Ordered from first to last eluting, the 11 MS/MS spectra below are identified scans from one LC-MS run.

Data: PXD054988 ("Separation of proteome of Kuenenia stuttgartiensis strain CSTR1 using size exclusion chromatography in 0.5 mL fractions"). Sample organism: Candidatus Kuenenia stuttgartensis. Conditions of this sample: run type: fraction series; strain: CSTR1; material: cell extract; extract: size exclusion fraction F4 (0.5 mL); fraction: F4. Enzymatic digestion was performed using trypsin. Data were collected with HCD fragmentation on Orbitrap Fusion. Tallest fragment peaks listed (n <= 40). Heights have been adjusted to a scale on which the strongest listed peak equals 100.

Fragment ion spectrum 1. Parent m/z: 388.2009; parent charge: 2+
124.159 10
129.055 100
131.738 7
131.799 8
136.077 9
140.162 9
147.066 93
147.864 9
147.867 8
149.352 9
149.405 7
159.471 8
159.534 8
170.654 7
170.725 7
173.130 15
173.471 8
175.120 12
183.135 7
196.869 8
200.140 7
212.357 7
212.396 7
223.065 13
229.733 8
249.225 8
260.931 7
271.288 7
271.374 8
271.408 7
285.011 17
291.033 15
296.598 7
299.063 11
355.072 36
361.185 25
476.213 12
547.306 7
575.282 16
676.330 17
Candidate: VTVDGER
How sure: 99%
Marked peaks:
mz,ion
175.12,y1
361.19,y3
476.21,y4
575.28,y5
676.33,y6
173.13,a2

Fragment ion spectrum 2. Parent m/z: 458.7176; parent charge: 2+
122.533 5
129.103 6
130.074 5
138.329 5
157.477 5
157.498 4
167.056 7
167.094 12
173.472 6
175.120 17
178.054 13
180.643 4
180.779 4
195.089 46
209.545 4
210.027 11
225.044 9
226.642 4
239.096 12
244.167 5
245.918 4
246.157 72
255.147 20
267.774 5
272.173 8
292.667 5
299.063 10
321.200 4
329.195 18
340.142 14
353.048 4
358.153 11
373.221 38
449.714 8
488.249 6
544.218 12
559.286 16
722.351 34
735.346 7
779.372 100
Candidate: HGYADTPR
How sure: 99%
Marked peaks:
mz,ion
175.12,y1
272.17,y2
373.22,y3
488.25,y4
559.29,y5
722.35,y6
779.37,y7
195.09,b2
358.15,b3
544.22,b5
255.15,y2-NH3
340.14,b3-H2O
167.09,a2
449.71,prec-H2O(2+)

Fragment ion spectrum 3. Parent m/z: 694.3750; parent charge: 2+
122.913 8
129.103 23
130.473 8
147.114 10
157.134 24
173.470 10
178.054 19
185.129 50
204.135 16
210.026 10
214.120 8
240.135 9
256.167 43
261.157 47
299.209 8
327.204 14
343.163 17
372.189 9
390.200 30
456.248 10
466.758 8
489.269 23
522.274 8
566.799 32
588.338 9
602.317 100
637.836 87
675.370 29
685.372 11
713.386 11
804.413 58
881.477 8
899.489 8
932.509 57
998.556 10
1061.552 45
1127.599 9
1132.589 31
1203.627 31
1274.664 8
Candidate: IAAAEKESVVEGGK
How sure: 99%
Marked peaks:
mz,ion
147.11,y1
204.14,y2
261.16,y3
390.20,y4
489.27,y5
588.34,y6
675.37,y7
804.41,y8
932.51,y9
466.76,y9(2+)
1061.55,y10
1132.59,y11
566.80,y11(2+)
1203.63,y12
602.32,y12(2+)
1274.66,y13
637.84,y13(2+)
185.13,b2
256.17,b3
327.20,b4
456.25,b5
713.39,b7
899.49,b9
998.56,b10
1127.60,b11
129.10,y1-H2O
372.19,y4-H2O
522.27,y10-H2O(2+)
881.48,b9-H2O
157.13,a2
299.21,a4
685.37,prec-H2O(2+)
214.12,int. AAA
343.16,int. AAAE

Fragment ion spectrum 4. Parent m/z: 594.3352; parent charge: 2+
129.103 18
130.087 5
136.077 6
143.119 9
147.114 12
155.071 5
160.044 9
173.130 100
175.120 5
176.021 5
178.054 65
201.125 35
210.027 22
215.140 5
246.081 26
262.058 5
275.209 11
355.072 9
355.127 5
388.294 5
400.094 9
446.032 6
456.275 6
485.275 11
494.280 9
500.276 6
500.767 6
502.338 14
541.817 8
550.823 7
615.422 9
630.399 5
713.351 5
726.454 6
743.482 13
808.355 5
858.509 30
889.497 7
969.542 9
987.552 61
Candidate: SLEDQINLKK
How sure: 99%
Marked peaks:
mz,ion
147.11,y1
275.21,y2
388.29,y3
502.34,y4
615.42,y5
743.48,y6
858.51,y7
987.55,y8
494.28,y8(2+)
550.82,y9(2+)
201.13,b2
129.10,y1-H2O
130.09,y1-NH3
726.45,y6-NH3
969.54,y8-H2O
485.28,y8-H2O(2+)
541.82,y9-H2O(2+)
173.13,a2

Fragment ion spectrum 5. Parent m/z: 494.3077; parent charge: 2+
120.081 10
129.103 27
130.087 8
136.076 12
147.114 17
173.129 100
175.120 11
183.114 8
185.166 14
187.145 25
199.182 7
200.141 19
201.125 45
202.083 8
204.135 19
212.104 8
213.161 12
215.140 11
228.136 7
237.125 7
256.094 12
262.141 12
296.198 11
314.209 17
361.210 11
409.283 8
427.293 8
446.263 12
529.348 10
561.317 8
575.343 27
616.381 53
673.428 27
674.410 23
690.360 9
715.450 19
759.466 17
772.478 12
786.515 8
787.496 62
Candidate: TVIVTLVDK
How sure: 99%
Marked peaks:
mz,ion
147.11,y1
262.14,y2
361.21,y3
575.34,y5
674.41,y6
787.50,y7
201.13,b2
314.21,b3
129.10,y1-H2O
130.09,y1-NH3
183.11,b2-H2O
296.20,b3-H2O
173.13,a2
185.17,int. VI-CO
187.15,int. TL-CO
213.16,int. VI
215.14,int. TL
427.29,int. IVTL

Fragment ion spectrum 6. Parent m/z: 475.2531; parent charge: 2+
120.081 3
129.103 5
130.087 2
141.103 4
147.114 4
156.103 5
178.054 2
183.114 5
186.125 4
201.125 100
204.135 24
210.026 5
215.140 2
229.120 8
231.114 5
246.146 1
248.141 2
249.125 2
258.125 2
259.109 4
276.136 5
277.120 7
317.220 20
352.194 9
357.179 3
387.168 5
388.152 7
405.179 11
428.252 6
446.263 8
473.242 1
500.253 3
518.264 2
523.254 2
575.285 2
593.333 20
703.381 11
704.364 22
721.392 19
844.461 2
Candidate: DIQFEIGK
How sure: 99%
Marked peaks:
mz,ion
147.11,y1
204.14,y2
317.22,y3
446.26,y4
593.33,y5
721.39,y6
229.12,b2
357.18,b3
129.10,y1-H2O
130.09,y1-NH3
186.13,y2-H2O
428.25,y4-H2O
703.38,y6-H2O
704.36,y6-NH3
352.19,y6-H2O(2+)
201.13,a2
248.14,int. QF-CO
249.13,int. FE-CO
259.11,int. FE-H2O
276.14,int. QF
277.12,int. FE
387.17,int. QFE-H2O
405.18,int. QFE
518.26,int. IQFE
120.08,imm. F

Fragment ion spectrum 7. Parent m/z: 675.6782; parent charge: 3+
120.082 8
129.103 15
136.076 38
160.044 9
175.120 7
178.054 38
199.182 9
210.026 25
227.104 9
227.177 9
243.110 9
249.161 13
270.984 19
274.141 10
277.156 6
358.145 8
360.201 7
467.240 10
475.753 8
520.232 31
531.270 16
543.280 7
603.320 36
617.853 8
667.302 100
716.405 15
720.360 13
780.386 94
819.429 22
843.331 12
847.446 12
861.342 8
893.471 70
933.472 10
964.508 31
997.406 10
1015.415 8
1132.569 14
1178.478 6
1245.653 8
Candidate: YLKGEEVNQALIFC[Carbamidomethyl]NAR
How sure: 99%
Marked peaks:
mz,ion
175.12,y1
360.20,y3
520.23,y4
667.30,y5
780.39,y6
893.47,y7
964.51,y8
277.16,b2
720.36,b6
819.43,b7
933.47,b8
467.24,b8(2+)
531.27,b9(2+)
1132.57,b10
1245.65,b11
249.16,a2
199.18,int. LI-CO
227.18,int. LI
243.11,int. NQ
120.08,imm. F
136.08,imm. Y

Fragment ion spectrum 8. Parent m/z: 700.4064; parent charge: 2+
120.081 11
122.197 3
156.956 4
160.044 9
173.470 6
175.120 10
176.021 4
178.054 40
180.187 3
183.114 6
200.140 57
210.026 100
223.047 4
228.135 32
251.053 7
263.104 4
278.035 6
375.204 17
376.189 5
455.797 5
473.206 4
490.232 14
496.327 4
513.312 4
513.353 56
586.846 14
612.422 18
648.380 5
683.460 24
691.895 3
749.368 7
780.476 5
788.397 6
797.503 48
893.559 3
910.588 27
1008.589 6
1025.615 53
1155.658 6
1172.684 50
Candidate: NLFDLNAVPIKR
How sure: 99%
Marked peaks:
mz,ion
175.12,y1
513.35,y4
612.42,y5
683.46,y6
797.50,y7
910.59,y8
455.80,y8(2+)
1025.62,y9
513.31,y9(2+)
1172.68,y10
586.85,y10(2+)
228.14,b2
375.20,b3
490.23,b4
788.40,b7
496.33,y4-NH3
780.48,y7-NH3
893.56,y8-NH3
1008.59,y9-NH3
1155.66,y10-NH3
473.21,b4-NH3
200.14,a2
691.90,prec-NH3(2+)
263.10,int. FD
376.19,int. LFD
120.08,imm. F

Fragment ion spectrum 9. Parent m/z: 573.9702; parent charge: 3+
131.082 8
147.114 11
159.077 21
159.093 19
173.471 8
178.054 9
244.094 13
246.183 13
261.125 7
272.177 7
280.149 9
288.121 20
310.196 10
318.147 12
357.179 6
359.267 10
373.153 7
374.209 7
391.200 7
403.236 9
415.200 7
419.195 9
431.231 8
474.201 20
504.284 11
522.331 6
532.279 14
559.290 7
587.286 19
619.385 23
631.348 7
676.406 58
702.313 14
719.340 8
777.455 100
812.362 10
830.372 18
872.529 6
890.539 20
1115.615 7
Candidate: TGEWLDQLTGPYIVK
How sure: 99%
Marked peaks:
mz,ion
147.11,y1
246.18,y2
359.27,y3
522.33,y4
619.39,y5
310.20,y5(2+)
676.41,y6
777.46,y7
890.54,y8
159.08,b2
288.12,b3
474.20,b4
587.29,b5
702.31,b6
830.37,b7
872.53,y8-H2O
1115.62,y10-H2O
812.36,b7-H2O
131.08,a2
559.29,a5
244.09,int. DQ
261.13,int. PY
318.15,int. GPY
357.18,int. LDQ
373.15,int. GEW
374.21,int. PYI
415.20,int. WLD
419.20,int. TGPY
431.23,int. GPYI
159.09,imm. W

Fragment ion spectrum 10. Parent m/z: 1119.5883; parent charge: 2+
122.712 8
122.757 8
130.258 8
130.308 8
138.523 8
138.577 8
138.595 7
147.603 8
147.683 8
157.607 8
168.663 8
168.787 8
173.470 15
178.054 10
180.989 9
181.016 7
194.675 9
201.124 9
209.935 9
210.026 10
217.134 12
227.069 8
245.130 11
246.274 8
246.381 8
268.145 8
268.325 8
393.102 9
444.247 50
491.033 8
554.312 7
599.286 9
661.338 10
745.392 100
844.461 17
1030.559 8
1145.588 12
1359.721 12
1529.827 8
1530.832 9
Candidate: SITPFYGLTIDSVVPGFPAEK
How sure: 90%
Marked peaks:
mz,ion
444.25,y4
745.39,y7
844.46,y8
1030.56,y10
1145.59,y11
1359.72,y13
1529.83,y15
201.12,b2
217.13,int. PF-CO
245.13,int. PF
599.29,int. PGFPAE
1530.83,y15 13C

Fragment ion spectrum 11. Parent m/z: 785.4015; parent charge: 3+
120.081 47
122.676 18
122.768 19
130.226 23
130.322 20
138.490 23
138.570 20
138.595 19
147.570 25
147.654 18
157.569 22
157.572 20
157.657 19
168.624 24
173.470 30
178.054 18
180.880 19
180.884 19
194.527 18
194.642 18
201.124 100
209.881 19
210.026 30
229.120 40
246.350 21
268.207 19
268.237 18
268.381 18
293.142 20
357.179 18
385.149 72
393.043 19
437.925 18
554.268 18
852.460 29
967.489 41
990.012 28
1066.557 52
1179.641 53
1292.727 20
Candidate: DIFSQDINEIIVDSESVFKR
How sure: 90%
Marked peaks:
mz,ion
852.46,y7
967.49,y8
1066.56,y9
1179.64,y10
1292.73,y11
990.01,y17(2+)
229.12,b2
201.12,a2
357.18,int. QDI
120.08,imm. F